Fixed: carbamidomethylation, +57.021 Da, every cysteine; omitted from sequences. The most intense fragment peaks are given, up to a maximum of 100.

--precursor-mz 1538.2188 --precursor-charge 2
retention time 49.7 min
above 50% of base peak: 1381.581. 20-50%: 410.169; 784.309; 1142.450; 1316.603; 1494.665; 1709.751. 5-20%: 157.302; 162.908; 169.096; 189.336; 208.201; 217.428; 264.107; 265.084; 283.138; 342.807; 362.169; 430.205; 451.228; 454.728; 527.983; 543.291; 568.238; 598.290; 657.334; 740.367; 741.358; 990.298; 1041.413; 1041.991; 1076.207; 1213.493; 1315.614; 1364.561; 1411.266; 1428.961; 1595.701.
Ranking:
1) VFDFFPAPGQFINTLPAATAADTDETM(+31.99)R: 0.35
Measured neutral mass: 3074.423 Da
Ions assigned:
| m/z | ion |
|---|---|
| 169.096 | int PA |
| 265.084 | int TM(+31.99) |
| 283.138 | int PGQ |
| 362.169 | b3 |
| 410.169 | int FDF |
| 430.205 | int PGQF |
| 451.228 | int PAPGQ |
| 543.291 | int PGQFI |
| 568.238 | y4 |
| 657.334 | int PGQFIN |
| 784.309 | y6 |
| 1041.413 | y9 |
| 1142.450 | y10 |
| 1213.493 | y11 |
| 1364.561 | y13-17 |
| 1381.581 | y13 |
| 1494.665 | y14 |
| 1595.701 | y15 |
| 1709.751 | y16 |

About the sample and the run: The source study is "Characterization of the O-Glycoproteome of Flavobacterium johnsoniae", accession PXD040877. The sample originates from Flavobacterium johnsoniae UW101. Protease used: trypsin. Instrument used: Orbitrap Fusion Lumos.